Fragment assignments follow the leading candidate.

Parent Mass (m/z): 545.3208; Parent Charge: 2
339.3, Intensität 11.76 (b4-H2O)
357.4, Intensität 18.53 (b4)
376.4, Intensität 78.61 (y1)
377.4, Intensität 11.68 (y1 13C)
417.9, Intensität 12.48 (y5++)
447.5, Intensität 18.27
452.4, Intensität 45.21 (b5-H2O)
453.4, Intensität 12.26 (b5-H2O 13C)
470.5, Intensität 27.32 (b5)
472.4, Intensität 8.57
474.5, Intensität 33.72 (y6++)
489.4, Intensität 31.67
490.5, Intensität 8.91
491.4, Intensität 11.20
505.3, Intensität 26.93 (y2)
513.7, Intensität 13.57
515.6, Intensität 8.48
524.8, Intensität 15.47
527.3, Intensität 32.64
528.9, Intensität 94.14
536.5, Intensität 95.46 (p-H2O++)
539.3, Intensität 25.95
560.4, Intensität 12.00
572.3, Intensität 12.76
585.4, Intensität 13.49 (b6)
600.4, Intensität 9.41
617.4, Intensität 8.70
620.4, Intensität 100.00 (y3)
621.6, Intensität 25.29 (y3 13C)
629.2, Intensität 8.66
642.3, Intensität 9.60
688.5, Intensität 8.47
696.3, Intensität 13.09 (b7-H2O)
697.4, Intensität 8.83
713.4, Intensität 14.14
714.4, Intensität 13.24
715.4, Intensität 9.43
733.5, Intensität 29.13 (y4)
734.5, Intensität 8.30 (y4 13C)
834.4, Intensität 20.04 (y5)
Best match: AALTIDEK[+229.1629], firm, 99%
Modified residues: a TMT 6/10/11-plex tag on K8
Elemental formula: C45[13C]4H85N10[15N]O16
Intensity explained: 60%
Cleavages seen: 6 of 7
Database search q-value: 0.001
Protein: Alpha-1-antiproteinase (SERPINA1, P34955)
Position in protein: 358-365
Organism: Bos taurus
Observed mass: 1088.627 Da

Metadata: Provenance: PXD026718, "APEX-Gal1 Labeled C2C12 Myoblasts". The sample derives from Mus musculus. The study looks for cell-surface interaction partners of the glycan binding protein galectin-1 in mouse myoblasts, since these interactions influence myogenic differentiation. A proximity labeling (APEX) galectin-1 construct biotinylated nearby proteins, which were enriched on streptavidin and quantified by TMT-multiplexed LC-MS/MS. Experimental condition: strain: C2C12; material: myoblast cells; treatment: APEX-galectin-1 proximity labeling; extract: streptavidin enrichment of biotinylated proteins. Digested with trypsin. The instrument was Orbitrap Fusion, and the fragmentation method was CID. Fragment masses are of low resolution, good to about 0.5 m/z.